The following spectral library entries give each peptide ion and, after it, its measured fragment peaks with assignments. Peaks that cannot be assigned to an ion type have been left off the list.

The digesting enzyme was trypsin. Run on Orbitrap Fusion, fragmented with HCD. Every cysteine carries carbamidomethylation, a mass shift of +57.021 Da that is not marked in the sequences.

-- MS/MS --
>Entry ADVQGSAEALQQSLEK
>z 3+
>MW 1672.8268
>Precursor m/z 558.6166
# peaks
147.113 5352 y1
159.076 1733 a2
187.071 2006 b2
258.145 3342 a3
272.124 1115 int. AEA
276.155 2529 y2
286.139 2322 b3
476.271 4679 y4
586.319 1294 y5-H2O
587.308 4105 y5-NH3
604.329 6080 y5
611.278 1265 b7-H2O
685.847 1290 y13-H2O(2+)
714.378 2064 y6-H2O
715.362 6805 y6-NH3
732.388 10000 y6
758.330 2673 b8
829.367 3211 b9
845.470 4320 y7
916.508 3433 y8
Assignment confidence: 99%